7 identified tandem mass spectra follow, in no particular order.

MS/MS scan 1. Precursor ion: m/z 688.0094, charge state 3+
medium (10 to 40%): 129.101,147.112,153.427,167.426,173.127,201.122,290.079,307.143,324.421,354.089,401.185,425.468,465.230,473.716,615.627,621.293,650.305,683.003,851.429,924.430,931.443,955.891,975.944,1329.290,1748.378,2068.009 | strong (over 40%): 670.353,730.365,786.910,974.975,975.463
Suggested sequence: LSC(+57.02)ELSSLKDKHEEATSK
Confidence: high
Modified residues: carbamidomethylation on C3 | Monoisotopic mass: 2061.0048 Da | Precursor mass error: +0.7 ppm | Matched intensity: 44% | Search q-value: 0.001 | Precursor neutral mass: 2061.006 Da
Marked peaks: 129.101: y(1)-18, 147.112: y(1), 173.127: a(2), 201.122: b(2), 290.079: internal C(+57.02)E, 401.185: y(7)^2, 465.230: y(8)^2, 621.293: y(16)^3, 650.305: y(17)^3, 730.365: y(13)^2, 786.910: y(14)^2, 851.429: y(15)^2, 931.443: y(16)^2

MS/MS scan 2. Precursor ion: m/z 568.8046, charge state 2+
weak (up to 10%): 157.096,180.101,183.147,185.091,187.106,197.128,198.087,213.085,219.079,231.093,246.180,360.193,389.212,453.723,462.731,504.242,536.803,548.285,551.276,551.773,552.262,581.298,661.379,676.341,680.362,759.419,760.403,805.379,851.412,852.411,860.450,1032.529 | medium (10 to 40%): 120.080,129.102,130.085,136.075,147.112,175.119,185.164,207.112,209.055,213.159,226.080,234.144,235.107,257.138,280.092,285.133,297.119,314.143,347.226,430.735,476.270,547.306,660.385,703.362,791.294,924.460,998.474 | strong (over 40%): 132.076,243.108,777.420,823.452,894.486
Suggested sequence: NQAYLAELSK
Confidence: high
Modified residues: none | Monoisotopic mass: 1135.5873 Da | Precursor mass error: +6.4 ppm | Matched intensity: 41% | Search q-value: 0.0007 | Species: Caenorhabditis elegans | Precursor neutral mass: 1135.595 Da
Marked peaks: 129.102: y(1)-18, 130.085: y(1)-17, 136.075: Y immonium, 147.112: y(1), 226.080: b(2)-17, 234.144: y(2), 243.108: b(2), 297.119: b(3)-17, 314.143: b(3), 347.226: y(3), 476.270: y(4), 547.306: y(5), 660.385: y(6), 823.452: y(7), 894.486: y(8)

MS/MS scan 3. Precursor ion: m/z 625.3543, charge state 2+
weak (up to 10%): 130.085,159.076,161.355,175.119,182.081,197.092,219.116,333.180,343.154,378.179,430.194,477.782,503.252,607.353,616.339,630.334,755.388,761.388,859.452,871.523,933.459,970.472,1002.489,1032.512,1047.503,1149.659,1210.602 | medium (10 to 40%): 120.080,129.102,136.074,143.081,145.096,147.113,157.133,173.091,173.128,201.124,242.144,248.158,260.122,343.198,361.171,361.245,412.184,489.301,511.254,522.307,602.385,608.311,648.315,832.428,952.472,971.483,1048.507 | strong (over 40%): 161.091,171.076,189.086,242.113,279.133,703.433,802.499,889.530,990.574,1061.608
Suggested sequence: TSATSVTIQITK
Confidence: very high
Modified residues: none | Monoisotopic mass: 1248.6925 Da | Precursor mass error: +1.2 ppm | Matched intensity: 71% | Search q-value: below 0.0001 | Species: Caenorhabditis elegans | Precursor neutral mass: 1248.694 Da
Marked peaks: 129.102: y(1)-18, 130.085: y(1)-17, 145.096: internal AT-28, 147.113: y(1), 159.076: internal SA, 161.091: a(2), 171.076: b(2)-18, 173.091: internal AT, 173.128: internal VT-28, 189.086: b(2), 201.124: internal VT, 242.113: b(3)-18, 248.158: y(2), 260.122: b(3), 343.154: b(4)-18, 343.198: internal TIQ, 361.171: b(4), 361.245: y(3), 430.194: b(5)-18, 489.301: y(4), 522.307: y(10)-18^2, 602.385: y(5), 616.339: parent-18^2, 648.315: b(7), 703.433: y(6), 761.388: b(8), 802.499: y(7), 871.523: y(8)-18, 889.530: y(8), 990.574: y(9), 1061.608: y(10)

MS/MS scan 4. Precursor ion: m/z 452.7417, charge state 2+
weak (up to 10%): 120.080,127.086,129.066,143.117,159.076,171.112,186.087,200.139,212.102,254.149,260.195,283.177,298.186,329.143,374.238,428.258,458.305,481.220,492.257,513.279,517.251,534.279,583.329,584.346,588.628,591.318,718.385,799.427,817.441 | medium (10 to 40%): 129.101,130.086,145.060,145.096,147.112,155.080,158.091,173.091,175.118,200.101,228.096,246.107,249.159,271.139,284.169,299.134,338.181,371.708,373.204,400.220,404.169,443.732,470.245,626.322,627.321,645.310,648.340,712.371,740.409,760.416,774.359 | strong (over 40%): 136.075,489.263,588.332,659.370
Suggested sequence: SGTAVDNLK
Confidence: very high
Modified residues: none | Monoisotopic mass: 903.4662 Da | Precursor mass error: +3.0 ppm | Matched intensity: 40% | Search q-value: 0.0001 | Species: Caenorhabditis elegans | Precursor neutral mass: 903.469 Da
Marked peaks: 129.101: y(1)-18, 130.086: y(1)-17, 145.060: b(2), 147.112: y(1), 228.096: b(3)-18, 246.107: b(3), 260.195: y(2), 299.134: b(4)-18, 329.143: internal VDN, 371.708: y(7)-18^2, 374.238: y(3), 400.220: y(8)-18^2, 443.732: parent-18^2, 489.263: y(4), 588.332: y(5), 659.370: y(6), 760.416: y(7), 799.427: y(8)-18, 817.441: y(8)

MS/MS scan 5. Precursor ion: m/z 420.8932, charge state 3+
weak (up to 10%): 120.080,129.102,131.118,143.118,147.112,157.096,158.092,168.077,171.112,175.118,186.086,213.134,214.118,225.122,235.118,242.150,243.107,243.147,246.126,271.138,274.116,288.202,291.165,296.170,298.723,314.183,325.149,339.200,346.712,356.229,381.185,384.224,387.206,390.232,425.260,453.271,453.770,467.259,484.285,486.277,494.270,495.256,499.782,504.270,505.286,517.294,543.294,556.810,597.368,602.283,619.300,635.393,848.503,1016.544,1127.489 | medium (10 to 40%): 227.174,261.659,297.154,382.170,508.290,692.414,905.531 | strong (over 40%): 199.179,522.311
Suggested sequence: C(+57.02)LLVGVDNVGSK
Confidence: high
Modified residues: carbamidomethylation on C1 | Monoisotopic mass: 1259.6544 Da | Precursor mass error: +2.7 ppm | Matched intensity: 10% | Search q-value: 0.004 | Species: Caenorhabditis elegans | Precursor neutral mass: 1259.658 Da
Marked peaks: 129.102: y(1)-18, 147.112: y(1), 246.126: a(2), 274.116: b(2), 291.165: y(3), 387.206: b(3), 390.232: y(4), 486.277: b(4), 494.270: y(10)^2, 504.270: y(5), 543.294: b(5), 602.283: y(6)-17, 619.300: y(6)

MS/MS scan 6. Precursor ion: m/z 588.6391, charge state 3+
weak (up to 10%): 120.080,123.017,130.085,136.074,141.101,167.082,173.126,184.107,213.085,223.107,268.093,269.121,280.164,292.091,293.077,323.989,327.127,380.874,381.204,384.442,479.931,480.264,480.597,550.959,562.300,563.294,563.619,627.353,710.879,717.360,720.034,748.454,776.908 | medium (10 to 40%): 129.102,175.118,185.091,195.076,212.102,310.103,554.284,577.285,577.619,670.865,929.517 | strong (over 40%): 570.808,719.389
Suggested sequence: NPDPSLPNSEALPTRR
Confidence: high
Modified residues: none | Monoisotopic mass: 1762.8962 Da | Precursor mass error: -0.4 ppm | Matched intensity: 66% | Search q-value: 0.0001 | Species: Caenorhabditis elegans | Precursor neutral mass: 1762.895 Da
Marked peaks: 167.082: internal PS-18, 175.118: y(1), 184.107: a(2), 185.091: internal PS, 195.076: b(2)-17, 212.102: b(2), 213.085: internal PD, 310.103: b(3)-17, 327.127: b(3), 479.931: y(13)^3, 480.264: y(13)^3 M+1, 480.597: y(13)^3 M+2, 562.300: y(10)-17^2, 570.808: y(10)^2, 627.353: y(11)^2, 670.865: y(12)^2, 710.879: y(13)-17^2, 719.389: y(13)^2, 776.908: y(14)^2, 929.517: y(8)

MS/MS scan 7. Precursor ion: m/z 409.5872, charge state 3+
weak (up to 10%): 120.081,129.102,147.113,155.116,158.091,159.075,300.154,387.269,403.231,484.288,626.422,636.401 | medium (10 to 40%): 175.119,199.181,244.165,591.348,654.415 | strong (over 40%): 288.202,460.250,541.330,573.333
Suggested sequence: KLVEALLGDLR
Confidence: very high
Modified residues: none | Monoisotopic mass: 1225.7394 Da | Precursor mass error: +0.3 ppm | Matched intensity: 77% | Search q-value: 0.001 | Species: Caenorhabditis elegans | Precursor neutral mass: 1225.740 Da
Marked peaks: 158.091: y(1)-17, 175.119: y(1), 288.202: y(2), 300.154: internal VEA, 403.231: y(3), 460.250: y(4), 541.330: b(5), 573.333: y(5), 626.422: a(6), 636.401: b(6)-18, 654.415: b(6)

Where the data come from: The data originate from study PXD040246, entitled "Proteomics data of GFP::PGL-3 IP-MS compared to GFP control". Source organism: Caenorhabditis elegans. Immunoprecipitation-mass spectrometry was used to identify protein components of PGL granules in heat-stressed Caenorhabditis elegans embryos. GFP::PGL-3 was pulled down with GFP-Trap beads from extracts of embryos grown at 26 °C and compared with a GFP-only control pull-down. Experimental condition: material: embryos; treatment: heat stress (26 °C); extract: GFP-Trap immunoprecipitation. Proteins were subjected to digestion with trypsin. MS instrument: Orbitrap Exploris 480 | fragmentation: HCD.